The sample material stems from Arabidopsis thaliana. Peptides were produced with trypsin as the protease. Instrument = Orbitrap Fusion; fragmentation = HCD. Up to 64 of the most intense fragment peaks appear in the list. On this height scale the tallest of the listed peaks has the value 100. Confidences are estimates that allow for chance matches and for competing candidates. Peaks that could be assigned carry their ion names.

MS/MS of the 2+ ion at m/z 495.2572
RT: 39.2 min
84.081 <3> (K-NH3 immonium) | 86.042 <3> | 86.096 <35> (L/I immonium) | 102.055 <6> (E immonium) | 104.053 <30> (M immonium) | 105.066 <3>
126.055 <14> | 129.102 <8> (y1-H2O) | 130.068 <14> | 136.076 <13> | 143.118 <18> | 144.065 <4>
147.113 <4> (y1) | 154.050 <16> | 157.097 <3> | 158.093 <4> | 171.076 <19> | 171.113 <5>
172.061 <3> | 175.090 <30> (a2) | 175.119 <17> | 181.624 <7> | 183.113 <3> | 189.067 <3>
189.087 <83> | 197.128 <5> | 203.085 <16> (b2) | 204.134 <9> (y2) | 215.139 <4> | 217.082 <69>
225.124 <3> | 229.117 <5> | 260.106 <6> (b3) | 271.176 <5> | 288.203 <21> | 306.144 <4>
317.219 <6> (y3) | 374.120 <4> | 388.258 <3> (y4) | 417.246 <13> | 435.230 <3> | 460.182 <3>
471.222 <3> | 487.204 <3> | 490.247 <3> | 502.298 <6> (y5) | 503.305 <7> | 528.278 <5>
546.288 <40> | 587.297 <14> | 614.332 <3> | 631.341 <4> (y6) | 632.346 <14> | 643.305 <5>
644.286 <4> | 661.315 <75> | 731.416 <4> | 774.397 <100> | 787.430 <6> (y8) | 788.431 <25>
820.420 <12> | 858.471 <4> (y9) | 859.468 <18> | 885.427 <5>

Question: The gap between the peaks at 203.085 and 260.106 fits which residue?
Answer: A difference of 57.021 is observed; it matches glycine (G), residue mass 57.021.

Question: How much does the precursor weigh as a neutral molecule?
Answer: A neutral mass of 988.500 Da follows from (m/z − 1.00728) × 2.

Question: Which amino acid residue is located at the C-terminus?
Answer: Residue: lysine (K).

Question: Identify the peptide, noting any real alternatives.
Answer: MAGVENALGK
Match probability: 0.99
Could also be: nothing close

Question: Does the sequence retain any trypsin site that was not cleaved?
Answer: No missed cleavages.